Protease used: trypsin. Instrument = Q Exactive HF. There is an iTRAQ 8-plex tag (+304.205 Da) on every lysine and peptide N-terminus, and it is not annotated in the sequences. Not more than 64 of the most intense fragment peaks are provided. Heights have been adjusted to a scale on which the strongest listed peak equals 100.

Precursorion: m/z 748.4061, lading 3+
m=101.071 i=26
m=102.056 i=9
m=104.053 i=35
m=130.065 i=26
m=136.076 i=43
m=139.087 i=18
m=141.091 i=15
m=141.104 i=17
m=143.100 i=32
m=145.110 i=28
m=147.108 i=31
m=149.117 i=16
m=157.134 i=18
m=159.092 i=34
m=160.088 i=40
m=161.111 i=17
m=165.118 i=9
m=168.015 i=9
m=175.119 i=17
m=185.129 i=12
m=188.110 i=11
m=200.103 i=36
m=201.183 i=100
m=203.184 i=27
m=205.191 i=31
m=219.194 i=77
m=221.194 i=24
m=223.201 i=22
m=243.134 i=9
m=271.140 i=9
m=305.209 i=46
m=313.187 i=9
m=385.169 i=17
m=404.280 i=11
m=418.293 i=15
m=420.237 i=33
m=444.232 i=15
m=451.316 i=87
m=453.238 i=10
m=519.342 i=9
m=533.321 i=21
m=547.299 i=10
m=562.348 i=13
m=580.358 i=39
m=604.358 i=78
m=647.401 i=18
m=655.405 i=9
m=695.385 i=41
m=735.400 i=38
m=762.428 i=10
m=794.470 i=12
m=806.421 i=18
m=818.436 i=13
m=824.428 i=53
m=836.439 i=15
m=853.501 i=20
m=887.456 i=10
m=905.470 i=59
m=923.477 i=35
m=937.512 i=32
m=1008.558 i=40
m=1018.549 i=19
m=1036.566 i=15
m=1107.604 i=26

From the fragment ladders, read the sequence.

Precursor neutral mass is 2242.196 Da (m/z 748.4061, charge state 3+).

y series from the C-terminal end, starting value H2O + H+ (19.018):
y1 451.316: +432.298 = K(+304.21)
y2 580.358: +129.042 = E
y3 695.385: +115.027 = D
y4 824.428: +129.043 = E
y5 937.512: +113.084 = L/I
What remains between the final y ion and the whole peptide (MH+)? 1305.69 = an unresolved gap

The b series goes from the N-terminus, and its starting value is a proton (1.007):
b1 420.237: +419.230 = D with the terminal +304.21
b2 533.321: +113.084 = L/I
b3 604.358: +71.037 = A
b4 735.400: +131.042 = M
b5 836.439: +101.039 = T
b6 923.477: +87.038 = S
b7 1036.566: +113.089 = L/I
b8 1107.604: +71.038 = A

From b 1107.604, y 937.512 and the neutral mass: 199.10 = possibly A + Q

Result: DLAMTSLA<199.10>LEDEK, incomplete where a mass is shown. Mass does not tell L from I, so L stands for either.

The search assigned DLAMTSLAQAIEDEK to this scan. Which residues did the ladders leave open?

The gap of 199.10 is QA, calculated 199.096.
Peptide mass: 2242.198 Da (calculated).

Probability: 0.99
Interpreted peaks:
451.316 y1
580.358 y2
695.385 y3
824.428 y4
937.512 y5
420.237 b1
533.321 b2
604.358 b3
735.400 b4
836.439 b5
923.477 b6
1036.566 b7
1107.604 b8
562.348 y2-H2O
806.421 y4-H2O
818.436 b5-H2O
905.470 b6-H2O
1018.549 b7-H2O
157.134 int(LA-CO)
185.129 int(LA)
200.103 int(AQ)
243.134 int(IE)
271.140 int(AQA)
313.187 int(LAQ)
101.071 Imm-Q
102.056 Imm-E
104.053 Imm-M
305.209 intact tag